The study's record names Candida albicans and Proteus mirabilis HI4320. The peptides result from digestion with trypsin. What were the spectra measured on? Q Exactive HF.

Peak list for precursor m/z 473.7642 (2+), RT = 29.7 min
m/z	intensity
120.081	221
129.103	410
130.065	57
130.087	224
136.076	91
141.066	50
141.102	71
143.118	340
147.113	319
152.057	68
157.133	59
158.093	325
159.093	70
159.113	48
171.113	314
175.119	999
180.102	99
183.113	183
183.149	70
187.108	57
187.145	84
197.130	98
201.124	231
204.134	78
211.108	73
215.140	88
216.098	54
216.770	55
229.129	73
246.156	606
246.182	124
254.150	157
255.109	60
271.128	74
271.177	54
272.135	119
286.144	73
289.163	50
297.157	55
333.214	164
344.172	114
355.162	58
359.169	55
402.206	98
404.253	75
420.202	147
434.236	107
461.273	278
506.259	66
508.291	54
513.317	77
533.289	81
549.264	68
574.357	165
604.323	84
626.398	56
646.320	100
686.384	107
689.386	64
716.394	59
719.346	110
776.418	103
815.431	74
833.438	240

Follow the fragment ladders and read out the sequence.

The 2+ precursor at m/z 473.7642 corresponds to a neutral mass of 945.514 Da.

y ions read from the C-terminal end; the starting point is water plus a proton (19.018):
y1 147.113: +128.095 = K
y2 246.182: +99.069 = V
y3 333.214: +87.032 = S
y4 404.253: +71.039 = A
y5 461.273: +57.020 = G
y6 574.357: +113.084 = L/I
y7 689.386: +115.029 = D
y8 776.418: +87.032 = S
y9 833.438: +57.020 = G
Subtracting the last y ion from MH+: 113.08 = L/I

Peptide: LGSDLGASVK | calculated mass: 945.513 Da. The masses do not tell L from I, so that choice is not read from the ladders.

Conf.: 99%
Ions assigned:
* 147.113 = y1 +K
* 246.182 = y2 +V
* 333.214 = y3 +S
* 404.253 = y4 +A
* 461.273 = y5 +G
* 574.357 = y6 +L
* 689.386 = y7 +D
* 776.418 = y8 +S
* 833.438 = y9 +G
* 171.113 = b2 +LG
* 129.103 = y1-H2O
* 130.087 = y1-NH3
* 815.431 = y9-H2O
* 355.162 = b4-H2O
* 143.118 = a2
* 216.098 = GAS internal